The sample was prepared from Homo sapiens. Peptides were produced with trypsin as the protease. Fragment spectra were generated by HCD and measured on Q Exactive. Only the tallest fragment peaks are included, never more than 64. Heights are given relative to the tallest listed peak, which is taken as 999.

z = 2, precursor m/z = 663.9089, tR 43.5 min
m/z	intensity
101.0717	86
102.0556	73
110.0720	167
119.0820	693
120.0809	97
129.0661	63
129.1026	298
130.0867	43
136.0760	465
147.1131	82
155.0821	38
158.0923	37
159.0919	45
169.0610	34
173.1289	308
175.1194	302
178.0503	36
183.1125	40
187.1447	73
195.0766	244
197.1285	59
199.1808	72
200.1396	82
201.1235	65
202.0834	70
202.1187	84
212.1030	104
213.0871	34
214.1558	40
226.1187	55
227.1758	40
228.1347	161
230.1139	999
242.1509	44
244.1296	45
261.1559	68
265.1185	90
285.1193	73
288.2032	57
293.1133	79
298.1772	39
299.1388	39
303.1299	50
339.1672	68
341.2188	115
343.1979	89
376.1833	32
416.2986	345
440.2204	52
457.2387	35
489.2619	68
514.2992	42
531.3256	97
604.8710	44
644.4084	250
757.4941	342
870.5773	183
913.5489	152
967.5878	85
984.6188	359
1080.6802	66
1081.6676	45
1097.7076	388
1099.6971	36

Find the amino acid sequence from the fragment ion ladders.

The precursor's neutral mass is 1325.803 Da, given m/z 663.9089 and charge 2+.

y fragments, read from the C-terminus, starting with one water and one proton (19.018):
y1 175.1194: +156.1016 = R
y2 288.2032: +113.0838 = L/I
y3 416.2986: +128.0954 = K
y4 531.3256: +115.0270 = D
y5 644.4084: +113.0828 = L/I
y6 757.4941: +113.0857 = L/I
y7 870.5773: +113.0832 = L/I
y8 984.6188: +114.0415 = N
y9 1097.7076: +113.0888 = L/I
Taking the last y ion from MH+ leaves 229.10 = a gap that could be Q + T

For the b series, read from the N-terminus and start from a proton (1.007):
b2 230.1139: +229.1066 = a gap that could be Q + T
b3 343.1979: +113.0840 = L/I
b4 457.2387: +114.0408 = N

These steps get as far as <gap 229.1066>LNLLLDKLR, leaving the gaps open. L is written for L/I.

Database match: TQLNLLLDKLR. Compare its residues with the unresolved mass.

TQ accounts for the 229.1066 gap (calc. 229.106).
Calculated mass 1325.803 Da; observed 1325.803 Da.

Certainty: 99%
Identified fragments:
b2	230.1139
y9	1097.7076
y8	984.6188
y3	416.2986
y6	757.4941
y1	175.1194
y5	644.4084
y7	870.5773
LN internal	228.1347
LNL internal	341.2188
b2-H2O	212.1030
y4	531.3256
b3	343.1979
immonium Q	101.0717
y8-NH3	967.5878
a2	202.1187
LN-CO internal	200.1396
LL-CO internal	199.1808
y9-NH3	1080.6802
y2	288.2032
DK internal	244.1296
QL internal	242.1509
y10-NH3^2+	604.8710
y4-NH3	514.2992
QL-CO internal	214.1558
LL internal	227.1758
y1-NH3	158.0923
b4	457.2387
b2-NH3	213.0871